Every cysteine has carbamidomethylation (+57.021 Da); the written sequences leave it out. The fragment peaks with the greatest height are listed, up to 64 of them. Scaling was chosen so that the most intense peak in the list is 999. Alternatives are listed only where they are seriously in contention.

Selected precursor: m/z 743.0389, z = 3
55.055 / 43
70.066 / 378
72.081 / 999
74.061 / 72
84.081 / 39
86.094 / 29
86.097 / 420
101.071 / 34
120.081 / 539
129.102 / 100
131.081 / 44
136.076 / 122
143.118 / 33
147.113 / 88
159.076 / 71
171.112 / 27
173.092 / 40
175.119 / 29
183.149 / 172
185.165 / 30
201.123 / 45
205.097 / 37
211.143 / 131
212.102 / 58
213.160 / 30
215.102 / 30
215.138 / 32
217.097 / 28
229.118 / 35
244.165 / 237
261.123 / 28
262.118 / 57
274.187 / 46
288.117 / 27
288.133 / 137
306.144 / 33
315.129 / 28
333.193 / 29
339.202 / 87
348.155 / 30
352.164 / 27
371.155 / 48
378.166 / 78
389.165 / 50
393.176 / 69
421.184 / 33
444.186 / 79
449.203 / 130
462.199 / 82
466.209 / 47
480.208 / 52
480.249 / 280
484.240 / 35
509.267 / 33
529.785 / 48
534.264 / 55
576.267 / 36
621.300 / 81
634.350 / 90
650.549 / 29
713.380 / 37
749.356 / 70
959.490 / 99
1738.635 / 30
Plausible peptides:
* GTFSSPYSLGTAVPIQSGGSWK [secure, 99%]
Calculated monoisotopic mass: 2226.0957 Da; Mass error: -0.4 ppm; Backbone bonds with an ion: 11 of 21; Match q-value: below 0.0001; Protein: Glucosidase II subunit alpha (CNAG_04033, J9VH90); Precursor neutral mass: 2226.095 Da
Annotated peaks:
m/z 72.081: V immonium
m/z 120.081: F immonium
m/z 86.097: L/I immonium
m/z 70.066: P immonium
m/z 480.249: y9++
m/z 183.149: int PI-CO
m/z 288.133: b3-H2O
m/z 211.143: int PI
m/z 136.076: Y immonium
m/z 129.102: y1-H2O
m/z 959.490: y9
m/z 147.113: y1
m/z 339.202: int PIQ
m/z 462.199: b5-H2O
m/z 621.300: y6
m/z 74.061: y1++
m/z 159.076: b2
m/z 749.356: y7
m/z 393.176: b4
m/z 534.264: y5
m/z 480.208: b5
m/z 529.785: y10++
m/z 201.123: int SL
m/z 131.081: a2
m/z 173.092: int TA
m/z 84.081: K-NH3 immonium
m/z 101.071: Q immonium
m/z 143.118: int LG-CO
m/z 306.144: b3
m/z 348.155: int SPY
m/z 333.193: y2
m/z 261.123: int PY
m/z 171.112: int LG

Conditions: Source organism: Cryptococcus neoformans VNI. Cells were broken by bead beating in lysis buffer and the cytoplasmic extract was cleaned on a concentrator gel. Proteins were reduced, alkylated and digested in-gel with trypsin. Label-free nanoLC-MS/MS was run on an EASY-nLC1000 with a Q Exactive HF. Experimental condition: strain: clinical isolate 2807 (VNI); material: cytoplasmic protein extract of yeast cells; medium: minimal medium. Digestion was done with trypsin. Spectrometer: Q Exactive HF.